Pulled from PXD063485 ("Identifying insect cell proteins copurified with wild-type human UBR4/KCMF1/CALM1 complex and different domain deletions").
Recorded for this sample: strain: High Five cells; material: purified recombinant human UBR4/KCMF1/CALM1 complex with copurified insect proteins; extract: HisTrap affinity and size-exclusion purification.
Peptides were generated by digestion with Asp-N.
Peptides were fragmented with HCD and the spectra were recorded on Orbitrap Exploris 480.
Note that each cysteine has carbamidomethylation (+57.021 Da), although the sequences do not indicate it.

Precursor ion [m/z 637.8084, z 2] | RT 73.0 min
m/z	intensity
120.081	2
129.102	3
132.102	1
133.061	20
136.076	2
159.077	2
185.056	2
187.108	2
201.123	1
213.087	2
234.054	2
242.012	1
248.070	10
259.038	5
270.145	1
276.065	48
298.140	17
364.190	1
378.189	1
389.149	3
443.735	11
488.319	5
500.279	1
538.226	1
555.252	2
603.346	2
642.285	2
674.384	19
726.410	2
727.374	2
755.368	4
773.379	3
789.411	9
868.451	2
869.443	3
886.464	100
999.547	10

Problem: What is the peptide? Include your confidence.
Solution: DCLPDADRSLL, 99%

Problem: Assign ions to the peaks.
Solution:
ion	m/z
y8	886.464
b2	276.065
y6	674.384
y8(2+)	443.735
y9	999.547
a2	248.070
y7	789.411
y4	488.319
y8-17	869.443
b3	389.149
y8-18	868.451
y5	603.346
int(PDADRS)	642.285
int(PD)	213.087
int(PDADR)	555.252
y1	132.102
int(SL)	201.123
y9(2+)	500.279

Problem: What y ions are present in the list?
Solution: y1, y4, y5, y6, y7, y8 and y9.